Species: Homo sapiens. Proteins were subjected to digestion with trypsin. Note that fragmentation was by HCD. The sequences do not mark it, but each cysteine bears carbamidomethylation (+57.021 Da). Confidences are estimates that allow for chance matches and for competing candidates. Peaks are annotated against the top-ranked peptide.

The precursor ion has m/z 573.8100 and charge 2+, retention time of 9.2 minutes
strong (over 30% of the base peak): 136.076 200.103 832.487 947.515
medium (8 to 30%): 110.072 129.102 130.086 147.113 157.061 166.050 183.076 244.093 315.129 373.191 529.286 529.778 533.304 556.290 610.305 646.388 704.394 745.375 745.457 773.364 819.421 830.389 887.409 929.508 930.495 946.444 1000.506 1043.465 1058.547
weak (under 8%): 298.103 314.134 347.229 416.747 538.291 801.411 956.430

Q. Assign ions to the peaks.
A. 147.113 is y1 | 533.304 is y4 | 646.388 is y5 | 745.457 is y6 | 832.487 is y7 | 416.747 is y7²⁺ | 947.515 is y8 | 538.291 is y9²⁺ | 200.103 is b2 | 315.129 is b3 | 1000.506 is b9 | 129.102 is y1-H2O | 130.086 is y1-NH3 | 929.508 is y8-H2O | 930.495 is y8-NH3 | 1058.547 is y9-NH3 | 529.286 is y9-H2O²⁺ | 529.778 is y9-NH3²⁺ | 183.076 is b2-NH3 | 298.103 is b3-NH3 | 244.093 is internal QD

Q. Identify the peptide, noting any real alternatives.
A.
1. AQDSVLRTEK: 99%